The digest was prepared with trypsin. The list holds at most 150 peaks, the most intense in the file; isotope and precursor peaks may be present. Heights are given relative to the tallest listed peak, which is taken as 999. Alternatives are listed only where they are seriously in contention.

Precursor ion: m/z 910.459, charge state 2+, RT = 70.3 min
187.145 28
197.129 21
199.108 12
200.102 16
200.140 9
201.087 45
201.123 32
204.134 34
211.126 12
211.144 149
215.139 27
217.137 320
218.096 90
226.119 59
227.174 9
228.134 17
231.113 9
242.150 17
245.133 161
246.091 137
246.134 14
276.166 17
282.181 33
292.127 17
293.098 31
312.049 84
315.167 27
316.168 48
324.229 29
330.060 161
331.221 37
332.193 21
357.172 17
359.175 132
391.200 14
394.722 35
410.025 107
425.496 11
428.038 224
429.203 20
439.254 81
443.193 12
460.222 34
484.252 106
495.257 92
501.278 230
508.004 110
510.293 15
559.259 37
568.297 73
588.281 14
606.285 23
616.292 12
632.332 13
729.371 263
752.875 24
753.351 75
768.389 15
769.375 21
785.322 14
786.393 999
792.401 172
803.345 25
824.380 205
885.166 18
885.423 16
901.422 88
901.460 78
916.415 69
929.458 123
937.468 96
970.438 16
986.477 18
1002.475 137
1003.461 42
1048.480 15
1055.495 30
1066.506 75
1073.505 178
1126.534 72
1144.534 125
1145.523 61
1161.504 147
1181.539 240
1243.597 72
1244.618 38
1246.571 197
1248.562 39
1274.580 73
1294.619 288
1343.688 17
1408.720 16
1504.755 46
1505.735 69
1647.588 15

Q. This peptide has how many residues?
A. Residue count: 16.

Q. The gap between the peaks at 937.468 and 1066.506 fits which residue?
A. The spacing of 129.038 matches glutamate (E), whose residue mass is 129.043.

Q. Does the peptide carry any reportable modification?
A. No, there is none to report.

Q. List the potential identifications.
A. MIAPILDEIAEEYQGK, probability 0.99

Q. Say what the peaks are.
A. 204.134 is y2, 332.193 is y3, 495.257 is y4, 753.351 is y6, 824.380 is y7, 937.468 is y8, 1066.506 is y9, 1181.539 is y10, 1294.619 is y11, 1504.755 is y13, 752.875 is y13^2, 245.133 is b2, 316.168 is b3, 315.167 is y3-17, 606.285 is y5-18, 217.137 is a2, 901.460 is parent-18^2, 282.181 is internal IAP, 324.229 is internal PIL, 439.254 is internal PILD, 568.297 is internal PILDE, 246.134 is b2+i

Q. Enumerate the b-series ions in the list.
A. b2 and b3.

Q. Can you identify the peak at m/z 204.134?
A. The ion at m/z 204.134 is y2, corresponding to the last 2 residues (GK), charge 1+.

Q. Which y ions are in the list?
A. y2, y3, y4, y6, y7, y8, y9, y10, y11 and y13.

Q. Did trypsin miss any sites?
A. None were missed.